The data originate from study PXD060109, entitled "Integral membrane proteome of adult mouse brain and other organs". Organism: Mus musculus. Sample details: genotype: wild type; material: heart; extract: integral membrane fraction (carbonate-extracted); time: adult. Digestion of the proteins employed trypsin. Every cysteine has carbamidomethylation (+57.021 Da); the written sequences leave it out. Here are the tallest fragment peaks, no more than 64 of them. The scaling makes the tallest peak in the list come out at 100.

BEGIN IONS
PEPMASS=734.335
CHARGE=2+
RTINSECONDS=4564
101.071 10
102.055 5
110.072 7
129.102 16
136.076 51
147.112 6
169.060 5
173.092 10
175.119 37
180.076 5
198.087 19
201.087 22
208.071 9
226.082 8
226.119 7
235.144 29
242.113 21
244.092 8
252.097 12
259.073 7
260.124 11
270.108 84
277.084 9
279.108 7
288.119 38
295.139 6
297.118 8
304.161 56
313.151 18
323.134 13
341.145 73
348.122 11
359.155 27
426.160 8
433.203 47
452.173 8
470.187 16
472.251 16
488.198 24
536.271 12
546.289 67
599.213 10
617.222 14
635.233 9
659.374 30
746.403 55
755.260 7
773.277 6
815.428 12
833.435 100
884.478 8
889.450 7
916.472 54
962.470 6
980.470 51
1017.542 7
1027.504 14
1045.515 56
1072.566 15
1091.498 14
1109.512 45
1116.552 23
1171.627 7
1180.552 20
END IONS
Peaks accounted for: {"y1": 175.12, "y2": 304.16, "y3": 433.20, "y4": 546.29, "y5": 659.37, "y6": 746.40, "y7": 833.44, "y8": 980.47, "y9": 1109.51, "y10": 1180.55, "b3": 288.12, "b4": 359.16, "b5": 488.20, "b6": 635.23, "y7-H2O": 815.43, "y8-CH4SO": 916.47, "y9-CH4SO": 1045.52, "y9-H2O": 1091.50, "y10-CH4SO": 1116.55, "b2-H2O": 169.06, "b3-H2O": 270.11, "b4-H2O": 341.15, "b5-H2O": 470.19, "b6-H2O": 617.22, "a1": 102.06, "a3": 260.12, "int TA": 173.09, "int AE": 201.09, "int EM[+15.9949]-H2O": 259.07, "int EM[+15.9949]": 277.08, "int AEM[+15.9949]": 348.12}
Peptide call: [+27.9949]-TGTAEM[+15.9949]SSILEER
Chance of being right: 85%
Modified residues: formylation on the N-terminus and oxidation on M6; Elemental formula: C58H98N16O26S; Calculated mass: 1466.6559 Da; Matched intensity: 73%; Bonds covered: 10 of 12; Measured neutral mass: 1466.655 Da; Order not shown by the fragments: T1-T3